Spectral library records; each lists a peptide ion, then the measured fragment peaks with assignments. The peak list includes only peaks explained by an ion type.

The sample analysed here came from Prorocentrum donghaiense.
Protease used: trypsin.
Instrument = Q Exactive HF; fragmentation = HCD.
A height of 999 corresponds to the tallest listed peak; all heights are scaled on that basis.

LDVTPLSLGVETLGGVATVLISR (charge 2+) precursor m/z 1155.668
1. x=175.119 | ab=259 | ion=y1
2. x=183.149 | ab=305 | ion=internal-PL-CO
3. x=199.107 | ab=57 | ion=internal-TP
4. x=201.123 | ab=262 | ion=a2
5. x=211.144 | ab=265 | ion=internal-PL
6. x=228.132 | ab=47 | ion=internal-LGG
7. x=229.117 | ab=211 | ion=b2
8. x=262.150 | ab=347 | ion=y2
9. x=280.165 | ab=196 | ion=internal-VTP-H2O
10. x=294.180 | ab=64 | ion=internal-TPL-H2O
11. x=298.140 | ab=110 | ion=internal-DVT-H2O
12. x=298.176 | ab=355 | ion=internal-VTP
13. x=312.192 | ab=49 | ion=internal-TPL
14. x=316.150 | ab=158 | ion=internal-DVT
15. x=328.185 | ab=239 | ion=b3
16. x=357.218 | ab=47 | ion=y3-H2O
17. x=375.233 | ab=133 | ion=y3
18. x=399.220 | ab=47 | ion=internal-TPLS
19. x=411.217 | ab=64 | ion=b4-H2O
20. x=429.233 | ab=264 | ion=b4
21. x=488.319 | ab=256 | ion=y4
22. x=508.271 | ab=47 | ion=b5-H2O
23. x=526.285 | ab=73 | ion=b5
24. x=567.348 | ab=141 | ion=internal-PLSLGV
25. x=621.364 | ab=48 | ion=b6-H2O
26. x=639.367 | ab=55 | ion=b6
27. x=688.435 | ab=75 | ion=y6
28. x=708.387 | ab=75 | ion=b7-H2O
29. x=759.478 | ab=264 | ion=y7
30. x=821.467 | ab=68 | ion=b8-H2O
31. x=858.532 | ab=47 | ion=y8
32. x=896.503 | ab=43 | ion=b9
33. x=915.557 | ab=208 | ion=y9
34. x=941.555 | ab=39 | ion=y19^2+
35. x=972.580 | ab=745 | ion=y10
36. x=1085.663 | ab=254 | ion=y11
37. x=1186.714 | ab=435 | ion=y12
38. x=1315.760 | ab=609 | ion=y13
39. x=1414.822 | ab=238 | ion=y14
40. x=1471.845 | ab=999 | ion=y15
41. x=1584.939 | ab=263 | ion=y16
42. x=1671.975 | ab=241 | ion=y17
43. x=1882.100 | ab=277 | ion=y19
Posterior probability: 99%